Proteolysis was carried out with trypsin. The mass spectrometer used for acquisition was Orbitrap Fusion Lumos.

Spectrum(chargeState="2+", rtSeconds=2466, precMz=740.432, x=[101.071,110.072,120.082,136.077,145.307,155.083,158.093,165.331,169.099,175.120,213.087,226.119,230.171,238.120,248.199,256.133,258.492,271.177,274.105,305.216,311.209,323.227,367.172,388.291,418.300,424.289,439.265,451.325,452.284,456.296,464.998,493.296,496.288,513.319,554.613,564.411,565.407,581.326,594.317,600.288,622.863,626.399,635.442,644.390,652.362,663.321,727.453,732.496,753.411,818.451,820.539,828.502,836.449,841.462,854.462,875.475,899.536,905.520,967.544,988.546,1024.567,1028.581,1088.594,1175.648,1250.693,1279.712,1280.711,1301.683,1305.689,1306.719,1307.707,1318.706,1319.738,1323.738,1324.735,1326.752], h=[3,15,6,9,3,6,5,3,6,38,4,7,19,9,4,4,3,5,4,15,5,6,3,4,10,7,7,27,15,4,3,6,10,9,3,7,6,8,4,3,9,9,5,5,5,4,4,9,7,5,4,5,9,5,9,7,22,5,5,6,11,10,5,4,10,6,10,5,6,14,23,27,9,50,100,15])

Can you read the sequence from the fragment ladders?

The uncharged mass of the precursor at m/z 740.432 (2+) is 1478.849 Da.

In the y series, reading runs from the C-terminus and begins at water plus a proton (19.018):
y1 175.120: +156.102 = R
y? 456.296: +281.176 = residues left unassigned
y? 513.319: +57.023 = G
y? 626.399: +113.080 = L/I
y? 727.453: +101.054 = T
y? 828.502: +101.049 = T
y? 899.536: +71.034 = A
y? 1028.581: +129.045 = E
Remaining mass between the last y ion and MH+: 451.28 = F with the terminal +304.21

Beginning at a proton (1.007), read the b ions from the N-terminus:
b1 452.284: +451.277 = F with the terminal +304.21
b2 581.326: +129.042 = E
b3 652.362: +71.036 = A
b4 753.411: +101.049 = T
b5 854.462: +101.051 = T
b6 967.544: +113.082 = L/I
b7 1024.567: +57.023 = G

Partial sequence: [TMTpro]-FEATTLG(281.176 Da)R. Any L could be I.

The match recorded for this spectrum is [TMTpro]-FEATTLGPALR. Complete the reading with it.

281.176 = PAL (calculated 281.174)
Total: 1478.842 Da calculated, 1478.849 Da from the precursor.

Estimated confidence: 99%
Fragment annotation:
175.120	y(1)
456.296	y(4)
513.319	y(5)
626.399	y(6)
727.453	y(7)
828.502	y(8)
899.536	y(9)
1028.581	y(10)
452.284	b(1)
581.326	b(2)
652.362	b(3)
753.411	b(4)
854.462	b(5)
967.544	b(6)
1024.567	b(7)
158.093	y(1)-17
271.177	y(2)-17
439.265	y(4)-17
496.288	y(5)-17
836.449	b(5)-18
424.289	a(1)
226.119	internal GPA
120.082	imm F
305.216	tag ion